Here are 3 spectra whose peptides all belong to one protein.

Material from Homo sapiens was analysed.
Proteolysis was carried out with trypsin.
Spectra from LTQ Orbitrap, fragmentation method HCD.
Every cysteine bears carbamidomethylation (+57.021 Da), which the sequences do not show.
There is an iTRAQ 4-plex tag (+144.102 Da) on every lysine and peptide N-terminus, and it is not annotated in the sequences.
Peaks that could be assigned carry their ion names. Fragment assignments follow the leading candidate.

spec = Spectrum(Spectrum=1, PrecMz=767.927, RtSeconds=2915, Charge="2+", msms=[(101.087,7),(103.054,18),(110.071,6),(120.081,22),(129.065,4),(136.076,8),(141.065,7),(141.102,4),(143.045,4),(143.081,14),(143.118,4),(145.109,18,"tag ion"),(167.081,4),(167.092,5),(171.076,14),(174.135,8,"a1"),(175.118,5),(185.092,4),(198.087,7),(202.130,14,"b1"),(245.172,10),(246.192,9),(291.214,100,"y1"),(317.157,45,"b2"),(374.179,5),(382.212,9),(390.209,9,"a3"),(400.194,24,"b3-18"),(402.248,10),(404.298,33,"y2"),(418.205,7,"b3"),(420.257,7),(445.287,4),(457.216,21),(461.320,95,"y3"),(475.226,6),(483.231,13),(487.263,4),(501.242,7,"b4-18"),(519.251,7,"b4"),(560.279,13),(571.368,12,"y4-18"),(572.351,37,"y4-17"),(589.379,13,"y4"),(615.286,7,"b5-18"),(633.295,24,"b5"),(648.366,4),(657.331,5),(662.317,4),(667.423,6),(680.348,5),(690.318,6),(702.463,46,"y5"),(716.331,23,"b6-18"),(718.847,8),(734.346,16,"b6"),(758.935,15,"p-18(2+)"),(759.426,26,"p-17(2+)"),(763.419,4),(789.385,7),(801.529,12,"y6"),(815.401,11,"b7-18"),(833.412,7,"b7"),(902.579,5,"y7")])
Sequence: GDTTNTVLQGLK 90%

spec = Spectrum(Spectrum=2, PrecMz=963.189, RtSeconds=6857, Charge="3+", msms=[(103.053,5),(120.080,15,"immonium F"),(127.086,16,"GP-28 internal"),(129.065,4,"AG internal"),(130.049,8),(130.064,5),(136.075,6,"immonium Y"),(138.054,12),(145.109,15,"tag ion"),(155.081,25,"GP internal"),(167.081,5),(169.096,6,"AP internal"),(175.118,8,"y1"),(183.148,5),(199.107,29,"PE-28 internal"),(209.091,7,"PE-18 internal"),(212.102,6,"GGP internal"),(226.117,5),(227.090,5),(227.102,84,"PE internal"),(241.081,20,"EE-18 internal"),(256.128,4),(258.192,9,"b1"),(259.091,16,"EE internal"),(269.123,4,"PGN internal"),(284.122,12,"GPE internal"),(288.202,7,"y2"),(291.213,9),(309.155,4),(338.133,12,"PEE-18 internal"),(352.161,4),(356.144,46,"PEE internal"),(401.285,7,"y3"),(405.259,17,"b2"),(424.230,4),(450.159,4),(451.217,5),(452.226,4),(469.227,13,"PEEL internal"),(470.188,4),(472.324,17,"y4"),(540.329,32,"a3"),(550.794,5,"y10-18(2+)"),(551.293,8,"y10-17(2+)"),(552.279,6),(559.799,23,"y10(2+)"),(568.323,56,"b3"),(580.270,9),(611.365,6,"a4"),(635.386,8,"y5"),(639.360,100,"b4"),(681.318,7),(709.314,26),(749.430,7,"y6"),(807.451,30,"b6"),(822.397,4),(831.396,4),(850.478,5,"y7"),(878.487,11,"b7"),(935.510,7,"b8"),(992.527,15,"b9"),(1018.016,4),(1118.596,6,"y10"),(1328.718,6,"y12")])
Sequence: LFYAPAAGGPEELVPIPGNTNYAILR 99%

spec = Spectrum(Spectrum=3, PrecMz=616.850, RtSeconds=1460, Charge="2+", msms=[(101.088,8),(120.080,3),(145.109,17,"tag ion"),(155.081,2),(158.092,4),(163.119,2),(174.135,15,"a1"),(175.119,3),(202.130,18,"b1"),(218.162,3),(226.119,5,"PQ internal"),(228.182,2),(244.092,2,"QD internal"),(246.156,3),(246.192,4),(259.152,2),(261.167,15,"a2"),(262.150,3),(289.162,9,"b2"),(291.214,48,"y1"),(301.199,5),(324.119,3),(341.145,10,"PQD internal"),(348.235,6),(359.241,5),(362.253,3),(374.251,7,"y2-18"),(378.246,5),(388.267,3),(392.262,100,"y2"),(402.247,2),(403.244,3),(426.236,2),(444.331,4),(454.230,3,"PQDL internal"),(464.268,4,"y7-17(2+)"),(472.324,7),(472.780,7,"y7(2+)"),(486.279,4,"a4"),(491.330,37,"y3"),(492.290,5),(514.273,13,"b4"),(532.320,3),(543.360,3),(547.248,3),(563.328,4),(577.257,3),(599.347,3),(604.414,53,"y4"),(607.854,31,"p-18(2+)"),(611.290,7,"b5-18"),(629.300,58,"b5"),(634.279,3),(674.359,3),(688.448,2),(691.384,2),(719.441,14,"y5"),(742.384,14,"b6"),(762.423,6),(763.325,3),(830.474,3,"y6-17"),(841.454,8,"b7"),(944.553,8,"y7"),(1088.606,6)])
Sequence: GSPQDLVTK 90%

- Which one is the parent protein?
  Collagen alpha-1(XII) chain (COL12A1, Q99715).